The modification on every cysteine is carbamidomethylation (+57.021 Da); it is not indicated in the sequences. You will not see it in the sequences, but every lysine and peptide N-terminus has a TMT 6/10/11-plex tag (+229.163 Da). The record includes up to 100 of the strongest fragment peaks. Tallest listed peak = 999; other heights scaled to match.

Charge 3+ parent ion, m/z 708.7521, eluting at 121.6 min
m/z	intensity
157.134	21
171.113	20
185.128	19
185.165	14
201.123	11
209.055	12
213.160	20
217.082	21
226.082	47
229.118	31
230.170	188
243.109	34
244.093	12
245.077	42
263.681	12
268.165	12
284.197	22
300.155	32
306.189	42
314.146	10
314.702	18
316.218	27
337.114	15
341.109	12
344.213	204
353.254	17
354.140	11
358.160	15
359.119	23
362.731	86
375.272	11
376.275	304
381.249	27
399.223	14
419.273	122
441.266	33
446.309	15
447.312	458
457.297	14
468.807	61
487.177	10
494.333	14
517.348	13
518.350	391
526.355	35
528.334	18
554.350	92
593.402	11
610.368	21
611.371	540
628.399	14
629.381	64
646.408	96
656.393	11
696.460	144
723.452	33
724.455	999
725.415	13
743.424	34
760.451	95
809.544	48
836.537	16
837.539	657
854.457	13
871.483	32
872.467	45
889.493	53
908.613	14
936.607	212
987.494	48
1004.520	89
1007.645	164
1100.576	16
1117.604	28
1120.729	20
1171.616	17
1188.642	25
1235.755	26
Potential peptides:
- NPLGLIVALDENQAAK (0.99)
Formula: C89[13C]8H164N22[15N]2O28
Theoretical neutral mass: 2123.2356 Da
Precursor mass error: -0.5 ppm
Intensity explained: 91%
Bond coverage: 15 of 15
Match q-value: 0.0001
Stretches of unproven order: none
Identified fragments: 724.455 -> b5; 837.539 -> b6; 611.371 -> b4; 447.312 -> y2; 518.350 -> y3; 376.275 -> y1; 936.607 -> b7; 344.213 -> b1; 230.170 -> tag ion; 1007.645 -> b8; 696.460 -> a5; 646.408 -> y4; 760.451 -> y5; 554.350 -> b3; 1004.520 -> y7; 629.381 -> y4-NH3; 889.493 -> y6; 809.544 -> a6; 987.494 -> y7-NH3; 226.082 -> int. EN-H2O; 872.467 -> y6-NH3; 245.077 -> int. DE; 526.355 -> a3; 743.424 -> y5-NH3; 243.109 -> int. NQ; 441.266 -> b2; 871.483 -> y6-H2O; 300.155 -> int. ALD; 229.118 -> int. LD; 1117.604 -> y8; 381.249 -> int. PLGL; 316.218 -> a1; 1235.755 -> b10; 1188.642 -> y9; 359.119 -> int. DEN; 284.197 -> int. LGL; 217.082 -> int. DE-CO; 157.134 -> int. AL-CO; 213.160 -> int. IV; 171.113 -> int. LG; 1120.729 -> b9; 185.128 -> int. AL; 1171.616 -> y9-NH3; 1100.576 -> y8-NH3; 358.160 -> int. LDE; 494.333 -> int. PLGLI; 628.399 -> y4-H2O; 908.613 -> a7; 185.165 -> int. IV-CO; 399.223 -> int. VALD; 268.165 -> int. PLG; 341.109 -> int. DEN-H2O; 244.093 -> int. EN; 201.123 -> int. LD-CO; 593.402 -> int. PLGLIV; 487.177 -> int. DENQ; 314.146 -> int. NQA

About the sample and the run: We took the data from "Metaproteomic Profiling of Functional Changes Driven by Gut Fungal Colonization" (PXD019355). The origin of the sample is Mus musculus. Experimental condition: material: jejunal tissue. The digestion used trypsin. Instrument: Orbitrap Fusion Lumos, HCD.